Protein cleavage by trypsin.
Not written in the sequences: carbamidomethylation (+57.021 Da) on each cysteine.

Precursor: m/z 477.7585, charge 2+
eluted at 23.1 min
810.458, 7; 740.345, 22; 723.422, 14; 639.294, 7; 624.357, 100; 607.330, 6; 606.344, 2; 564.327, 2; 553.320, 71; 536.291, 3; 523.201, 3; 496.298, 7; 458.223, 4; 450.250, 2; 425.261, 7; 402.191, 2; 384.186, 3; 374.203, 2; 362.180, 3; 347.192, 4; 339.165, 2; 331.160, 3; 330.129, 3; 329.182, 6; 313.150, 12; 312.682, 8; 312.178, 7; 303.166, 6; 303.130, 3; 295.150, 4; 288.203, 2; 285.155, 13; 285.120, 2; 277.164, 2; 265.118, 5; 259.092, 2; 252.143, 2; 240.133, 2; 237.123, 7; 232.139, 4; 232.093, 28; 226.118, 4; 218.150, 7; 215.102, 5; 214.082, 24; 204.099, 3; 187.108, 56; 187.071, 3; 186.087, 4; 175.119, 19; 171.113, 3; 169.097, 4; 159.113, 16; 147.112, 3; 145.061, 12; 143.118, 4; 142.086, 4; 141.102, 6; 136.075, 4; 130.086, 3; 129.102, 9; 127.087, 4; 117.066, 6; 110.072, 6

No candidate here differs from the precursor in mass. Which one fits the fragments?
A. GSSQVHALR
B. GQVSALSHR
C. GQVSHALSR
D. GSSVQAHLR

Candidate D: GSSVQAHLR.

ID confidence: very strong, 99%
Annotation:
- imm. H, 110.07
- a2, 117.07
- b2, 145.06
- internal SV-CO, 159.11
- internal SV-H2O, 169.10
- y1, 175.12
- internal SV, 187.11
- a3, 204.10
- b3-H2O, 214.08
- b3, 232.09
- y2, 288.20
- a4, 303.17
- y5^2, 312.68
- b4-H2O, 313.15
- b4, 331.16
- y3, 425.26
- y4, 496.30
- y5-NH3, 607.33
- y5, 624.36
- y6, 723.42
- y7, 810.46